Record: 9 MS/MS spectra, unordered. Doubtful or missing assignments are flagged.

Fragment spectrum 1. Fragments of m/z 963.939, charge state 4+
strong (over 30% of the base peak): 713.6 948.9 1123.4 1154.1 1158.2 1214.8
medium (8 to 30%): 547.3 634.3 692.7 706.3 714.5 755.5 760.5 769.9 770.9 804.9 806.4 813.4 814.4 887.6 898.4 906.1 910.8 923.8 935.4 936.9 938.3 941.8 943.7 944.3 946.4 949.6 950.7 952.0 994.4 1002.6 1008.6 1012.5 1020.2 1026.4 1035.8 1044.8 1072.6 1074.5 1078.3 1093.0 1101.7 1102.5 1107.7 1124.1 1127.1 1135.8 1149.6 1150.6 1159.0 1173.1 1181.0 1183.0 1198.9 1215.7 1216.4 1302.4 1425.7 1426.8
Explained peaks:
- y5, 547.3
- y6 +S, 634.3
- y10, 1072.6
- y13 +PQQ, 1425.7
- y13++, 713.6
- y20++, 1123.4
- b16++, 1020.2
- b17++ +Y, 1101.7
- b18++ +L, 1158.2
- b19++ +I, 1214.8
Proposed peptides:
#1 (+229.16)-ALMDEEDM(+15.99)DDVVDADEYLIPQQGFFSSPSTSR	about even
#2 (+229.16)-ALM(+15.99)DEEDMDDVVDADEYLIPQQGFFSSPSTSR	less likely

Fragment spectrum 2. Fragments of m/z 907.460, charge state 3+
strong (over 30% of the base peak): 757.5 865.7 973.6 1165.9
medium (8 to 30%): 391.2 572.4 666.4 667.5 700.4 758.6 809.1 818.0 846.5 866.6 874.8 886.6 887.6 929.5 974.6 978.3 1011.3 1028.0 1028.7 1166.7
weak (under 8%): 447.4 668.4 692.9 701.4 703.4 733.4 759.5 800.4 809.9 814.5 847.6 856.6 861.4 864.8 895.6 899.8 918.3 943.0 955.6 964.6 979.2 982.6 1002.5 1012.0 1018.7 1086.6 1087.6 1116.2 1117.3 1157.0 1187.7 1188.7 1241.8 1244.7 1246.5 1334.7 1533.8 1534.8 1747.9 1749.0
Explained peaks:
- y3 +SER, 391.2
- y6 +PIV, 700.4
- y7 +G, 757.5
- y8 +E, 886.6
- y9 +S, 973.6
- y10 +I, 1086.6
- y11 +T, 1187.7
- b5, 733.4
- b6 +L, 846.5
- b8 +GD, 1018.7
- b11 +GGN, 1246.5
- b14 +SSL, 1533.8
- b15++ +T, 818.0
- b16 +I, 1747.9
- b16++, 874.8
- b18++ +SE, 982.6
- b19++ +G, 1011.3
- b21++ +PI, 1116.2
- b22++ +V, 1165.9
- y9-H2O, 955.6
- y16-H2O++, 814.5
- b15-H2O++, 809.1
- b16-H2O++, 865.7
- y6 13C, 701.4
- b6 13C, 847.6
- y9 13C, 974.6
- y10 13C, 1087.6
- y11 13C, 1188.7
- b14 13C, 1534.8
- b16 13C, 1749.0
Proposed peptides:
#1 (+229.16)-SMADVLGDGGNSSLTISEGPIVSER	highly likely

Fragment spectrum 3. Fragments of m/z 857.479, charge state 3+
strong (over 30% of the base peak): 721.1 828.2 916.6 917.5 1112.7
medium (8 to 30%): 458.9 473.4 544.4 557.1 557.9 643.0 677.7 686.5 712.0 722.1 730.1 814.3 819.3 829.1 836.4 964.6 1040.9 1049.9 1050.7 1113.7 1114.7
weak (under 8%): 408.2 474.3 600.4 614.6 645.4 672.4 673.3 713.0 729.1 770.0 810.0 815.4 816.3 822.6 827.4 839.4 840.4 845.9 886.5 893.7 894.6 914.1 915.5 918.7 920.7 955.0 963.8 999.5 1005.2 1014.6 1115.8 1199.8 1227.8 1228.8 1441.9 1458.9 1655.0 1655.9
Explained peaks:
- y2 +PK(+229.16), 473.4
- y3 +A, 544.4
- y4 +T, 645.4
- y7 +PSS, 916.6
- y7++, 458.9
- y9 +PV, 1112.7
- y9++, 557.1
- y10 +S, 1199.8
- y10++, 600.4
- y12++ +GS, 672.4
- y13++ +L, 729.1
- b5++, 408.2
- b6 +A, 886.5
- b7 +L, 999.5
- b8++ +D, 557.9
- b9 +L, 1227.8
- b9++, 614.6
- b10++ +G, 643.0
- b11++ +S, 686.5
- b12 +S, 1458.9
- b12++, 730.1
- b14 +PV, 1655.0
- b14++, 828.2
- b17++ +PSS, 963.8
- b19++ +TA, 1049.9
- b11-H2O++, 677.7
- b12-H2O++, 721.1
- b14-H2O++, 819.3
- b18-H2O++, 1005.2
- b19-H2O++, 1040.9
- y2 13C, 474.3
- y7 13C, 917.5
- y9 13C, 1113.7
- b9 13C, 1228.8
Proposed peptides:
#1 (+229.16)-THLAYALDLGSSPVPSSTAPK(+229.16)	almost certain

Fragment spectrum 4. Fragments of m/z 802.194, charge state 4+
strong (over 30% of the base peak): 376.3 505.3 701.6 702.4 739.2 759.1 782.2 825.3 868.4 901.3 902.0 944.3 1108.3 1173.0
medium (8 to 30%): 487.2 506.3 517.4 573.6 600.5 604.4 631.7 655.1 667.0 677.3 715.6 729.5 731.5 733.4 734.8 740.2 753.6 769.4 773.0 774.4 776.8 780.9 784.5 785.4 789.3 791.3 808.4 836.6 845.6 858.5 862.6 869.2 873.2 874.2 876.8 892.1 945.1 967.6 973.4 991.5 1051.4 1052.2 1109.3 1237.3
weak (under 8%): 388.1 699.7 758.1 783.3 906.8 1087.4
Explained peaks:
- y1 +K(+229.16), 376.3
- y2 +E, 505.3
- y3 +V, 604.4
- y4 +E, 733.4
- y5 +E, 862.6
- y6 +E, 991.5
- y8++ +K(+229.16)I, 731.5
- y11++ +IVE, 902.0
- b11++, 702.4
- b12++ +I, 759.1
- b13++ +V, 808.4
- b14++ +E, 873.2
- b16++ +K(+229.16)I, 1108.3
- b17++ +E, 1173.0
- b18++ +E, 1237.3
- b5-H2O, 774.4
- y13++ or y6-H2O, 973.4
- y2 13C, 506.3
Proposed peptides:
#1 (+229.16)-SSC(+57.02)DLQILDAAIVEK(+229.16)IEEEVEK(+229.16)	almost certain

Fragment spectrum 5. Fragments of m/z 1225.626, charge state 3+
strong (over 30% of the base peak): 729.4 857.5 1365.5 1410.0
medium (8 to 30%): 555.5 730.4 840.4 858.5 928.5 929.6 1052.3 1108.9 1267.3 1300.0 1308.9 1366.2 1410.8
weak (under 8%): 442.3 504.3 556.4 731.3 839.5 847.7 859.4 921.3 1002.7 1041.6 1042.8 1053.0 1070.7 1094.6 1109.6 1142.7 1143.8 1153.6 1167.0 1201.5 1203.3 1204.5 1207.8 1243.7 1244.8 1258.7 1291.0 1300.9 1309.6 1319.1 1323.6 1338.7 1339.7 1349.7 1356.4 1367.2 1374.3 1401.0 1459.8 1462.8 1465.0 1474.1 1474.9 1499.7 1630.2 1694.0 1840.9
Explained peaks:
- y4, 504.3
- y6 +PQ, 729.4
- y7 +Q, 857.5
- y8 +A, 928.5
- y9 +L, 1041.6
- y10 +T, 1142.7
- y11 +T, 1243.7
- y13 +SE, 1459.8
- b2 +(+229.16)-VL, 442.3
- b3 +L, 555.5
- b8, 1094.6
- b10 +ED, 1338.7
- b14, 1840.9
- b15++ +Y, 1002.7
- b16++ +V, 1052.3
- b17++ +L, 1108.9
- b20++ +SET, 1267.3
- b22++ +TL, 1374.3
- b23++ +A, 1410.0
- y7-H2O, 839.5
- y7-NH3, 840.4
- b19-H2O++, 1207.8
- b21-H2O++, 1308.9
- b22-H2O++, 1365.5
- b3 13C, 556.4
- y6 13C, 730.4
- y7 13C, 858.5
- y8 13C, 929.6
- y10 13C, 1143.8
- y11 13C, 1244.8
- b10 13C, 1339.7
Proposed peptides:
#1 (+229.16)-VLLPAQDQEDPEEFYVLSETTLAQPQSLER	highly likely

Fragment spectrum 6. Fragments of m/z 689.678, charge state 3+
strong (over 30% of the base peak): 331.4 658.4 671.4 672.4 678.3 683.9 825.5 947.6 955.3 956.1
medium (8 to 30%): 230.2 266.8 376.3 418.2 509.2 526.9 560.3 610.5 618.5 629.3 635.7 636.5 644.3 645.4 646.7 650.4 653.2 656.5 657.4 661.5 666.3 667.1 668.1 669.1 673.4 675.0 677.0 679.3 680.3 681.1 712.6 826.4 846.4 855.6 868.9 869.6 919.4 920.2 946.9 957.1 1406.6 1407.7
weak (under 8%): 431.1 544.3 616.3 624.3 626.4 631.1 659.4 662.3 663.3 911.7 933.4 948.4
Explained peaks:
- y1 +K(+229.16), 376.3
- y2++ +R, 266.8
- y3 +E, 661.5
- y10++, 712.6
- y12++ +PE, 825.5
- y13++ +S, 868.9
- b2 +(+229.16)-TS, 418.2
- b4 +PE, 644.3
- b11, 1406.6
- b13++ +ER, 846.4
- b4-H2O, 626.4
- a4, 616.3
- b1 or y3++, 331.4
- y9++ or b10++, 646.7
- parent-H2O+++, 683.9
- b11 13C, 1407.7
Proposed peptides:
#1 (+229.16)-TSPEMSNSNNDERK(+229.16)	almost certain

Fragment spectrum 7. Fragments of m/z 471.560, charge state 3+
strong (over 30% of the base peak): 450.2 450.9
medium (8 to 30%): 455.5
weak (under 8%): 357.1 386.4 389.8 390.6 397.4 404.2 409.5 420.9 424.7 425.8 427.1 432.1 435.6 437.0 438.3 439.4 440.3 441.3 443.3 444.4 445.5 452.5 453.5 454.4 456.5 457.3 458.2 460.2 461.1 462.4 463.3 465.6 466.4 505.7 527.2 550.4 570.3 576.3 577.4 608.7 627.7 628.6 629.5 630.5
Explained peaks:
- b7++, 576.3
- a2, 455.5
Proposed peptides:
#1 (+229.16)-RPTEC(+57.02)MM(+15.99)SR	about even
#2 (+229.16)-RPTEC(+57.02)M(+15.99)MSR	less likely

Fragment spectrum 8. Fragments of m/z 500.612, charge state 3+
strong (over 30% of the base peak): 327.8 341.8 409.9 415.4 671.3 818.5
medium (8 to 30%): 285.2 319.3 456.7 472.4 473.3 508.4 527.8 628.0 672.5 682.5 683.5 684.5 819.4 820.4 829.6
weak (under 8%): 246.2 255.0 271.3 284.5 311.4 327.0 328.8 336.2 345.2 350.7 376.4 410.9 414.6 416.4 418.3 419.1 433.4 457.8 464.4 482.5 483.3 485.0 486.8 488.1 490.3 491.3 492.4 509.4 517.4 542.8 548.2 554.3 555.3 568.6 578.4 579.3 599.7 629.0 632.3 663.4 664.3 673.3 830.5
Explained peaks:
- y2 +AR, 246.2
- y3 +V, 345.2
- y4 +Y, 508.4
- y5 +Y, 671.3
- y5++, 336.2
- y6 +F, 818.5
- y6++, 409.9
- b3 +(+229.16)-AGN, 472.4
- b4++ +P, 285.2
- b5 +I, 682.5
- b5++, 341.8
- b6 +F, 829.6
- b6++, 415.4
- b9++ +YYV, 628.0
- y4-NH3, 491.3
- b3 13C, 473.3
- y4 13C, 509.4
- y5 13C, 672.5
- b5 13C, 683.5
- y6 13C, 819.4
- b6 13C, 830.5
Proposed peptides:
#1 (+229.16)-AGNPIFYYVAR	almost certain

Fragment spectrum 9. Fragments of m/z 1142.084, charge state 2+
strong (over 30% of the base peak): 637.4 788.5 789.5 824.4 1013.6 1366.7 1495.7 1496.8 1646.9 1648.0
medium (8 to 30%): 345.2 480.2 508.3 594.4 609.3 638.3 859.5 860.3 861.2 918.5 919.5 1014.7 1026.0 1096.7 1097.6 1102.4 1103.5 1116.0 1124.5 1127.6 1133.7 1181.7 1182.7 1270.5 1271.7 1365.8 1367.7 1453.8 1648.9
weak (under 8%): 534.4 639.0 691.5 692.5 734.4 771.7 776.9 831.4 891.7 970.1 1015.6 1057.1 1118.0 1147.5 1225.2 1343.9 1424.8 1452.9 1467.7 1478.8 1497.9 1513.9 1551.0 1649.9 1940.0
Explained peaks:
- y5, 594.4
- y6 +P, 691.5
- y7 +P, 788.5
- y8 +A, 859.5
- y10 +PG, 1013.6
- y14, 1365.8
- y15 +S, 1452.9
- y17 +PP, 1646.9
- y17++, 824.4
- y19++ +YE, 970.1
- b1 +(+229.16)-D, 345.2
- b2 +Y, 508.3
- b3 +E, 637.4
- b4 +P, 734.4
- b5 +P, 831.4
- b6 +S, 918.5
- b7 +P, 1015.6
- b8 +S, 1102.4
- b10 +PA, 1270.5
- b12 +PG, 1424.8
- b13 +A, 1495.7
- b13-NH3, 1478.8
- a3, 609.3
- a13, 1467.7
- a2 or y4-NH3, 480.2
- y12 or b9-H2O, 1181.7
- b3 13C, 638.3
- y7 13C, 789.5
- b6 13C, 919.5
- y10 13C, 1014.7
- b8 13C, 1103.5
- b13 13C, 1496.8
Proposed peptides:
#1 (+229.16)-DYEPPSPSPAPGAPPPPPQR	almost certain

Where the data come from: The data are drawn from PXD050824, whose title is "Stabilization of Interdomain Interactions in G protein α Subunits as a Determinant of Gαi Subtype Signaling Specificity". Origin (species): Homo sapiens. The peptides come from proteins digested with trypsin. Spectra from Orbitrap Fusion, fragmentation method CID. Fragment masses are of low resolution, good to about 0.5 m/z.